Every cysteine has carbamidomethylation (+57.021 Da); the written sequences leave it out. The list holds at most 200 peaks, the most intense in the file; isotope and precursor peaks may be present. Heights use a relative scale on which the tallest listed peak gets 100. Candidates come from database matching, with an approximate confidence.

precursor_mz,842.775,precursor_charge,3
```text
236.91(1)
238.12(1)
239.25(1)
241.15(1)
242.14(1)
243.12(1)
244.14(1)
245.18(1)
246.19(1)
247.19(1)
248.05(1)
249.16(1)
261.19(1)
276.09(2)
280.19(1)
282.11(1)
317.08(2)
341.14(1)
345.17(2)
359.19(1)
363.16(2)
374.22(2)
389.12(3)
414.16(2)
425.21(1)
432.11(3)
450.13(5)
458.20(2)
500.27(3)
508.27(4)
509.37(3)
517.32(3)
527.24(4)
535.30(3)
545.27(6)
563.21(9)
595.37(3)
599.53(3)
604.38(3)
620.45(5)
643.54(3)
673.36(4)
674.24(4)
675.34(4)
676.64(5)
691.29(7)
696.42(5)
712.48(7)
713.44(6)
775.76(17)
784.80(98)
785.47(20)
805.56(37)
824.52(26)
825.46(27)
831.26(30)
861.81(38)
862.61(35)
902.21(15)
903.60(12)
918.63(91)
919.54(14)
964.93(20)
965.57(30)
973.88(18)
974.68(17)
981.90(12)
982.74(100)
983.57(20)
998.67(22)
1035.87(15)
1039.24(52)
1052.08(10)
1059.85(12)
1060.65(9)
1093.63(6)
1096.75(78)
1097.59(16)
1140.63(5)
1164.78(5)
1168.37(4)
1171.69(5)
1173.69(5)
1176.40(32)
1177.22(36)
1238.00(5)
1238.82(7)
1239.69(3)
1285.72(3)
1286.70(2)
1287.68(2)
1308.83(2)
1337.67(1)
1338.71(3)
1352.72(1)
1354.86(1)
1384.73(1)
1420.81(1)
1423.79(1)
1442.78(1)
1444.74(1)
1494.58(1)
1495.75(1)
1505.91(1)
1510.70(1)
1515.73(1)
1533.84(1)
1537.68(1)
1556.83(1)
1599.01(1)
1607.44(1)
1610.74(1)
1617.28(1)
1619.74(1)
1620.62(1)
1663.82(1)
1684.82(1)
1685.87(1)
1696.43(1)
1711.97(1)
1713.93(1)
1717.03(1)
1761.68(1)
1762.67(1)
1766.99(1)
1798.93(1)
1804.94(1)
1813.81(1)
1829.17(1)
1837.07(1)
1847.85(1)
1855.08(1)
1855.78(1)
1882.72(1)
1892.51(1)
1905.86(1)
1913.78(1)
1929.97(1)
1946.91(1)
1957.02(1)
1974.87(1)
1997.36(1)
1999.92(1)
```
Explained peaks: y4 (508.27), y9 (1140.63), y12^2 +AIV (712.48), y14^2 +DA (805.56), y15^2 +L (861.81), y16^2 +I (918.63), y17^2 +Q (982.74), y18^2 +L (1039.24), y19^2 +D (1096.75), y20^2 +C (1176.40), y20^3 (784.80), b4 (450.13), b5 +L (563.21), b6 +Q (691.29), b12 (1287.68), b15^2 +VEK[+4.0251] (824.52), b3-H2O (317.08), b4-H2O (432.11), b5-H2O (545.27), b6-H2O (673.36), b6-NH3 (674.24), a5 (535.30), y17-H2O^2 or y17-NH3^2 (973.88)
ID: SSCDLQILDAAIVEK[+4.0251]IEEEVEK[+4.0251] [high, 99%]
Elemental formula: C107H172[2H]8N26O41S | Calculated mass: 2525.3022 Da | Matched intensity: 54% | Cleavages seen: 12 of 21 | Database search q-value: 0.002 | Protein match: 5'-3' exoribonuclease 1 (XRN1, Q8IZH2) | Location: 1045-1066 | Precursor neutral mass: 2525.303 Da

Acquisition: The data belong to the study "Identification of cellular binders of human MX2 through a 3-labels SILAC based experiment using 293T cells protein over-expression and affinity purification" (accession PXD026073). Taxon: Homo sapiens. The sample: strain: 293T; material: cell lysate; extract: streptavidin affinity purification. Protease for the digest: trypsin. The peptides were measured on LTQ Orbitrap Velos. Fragment m/z values are accurate only to about 0.5.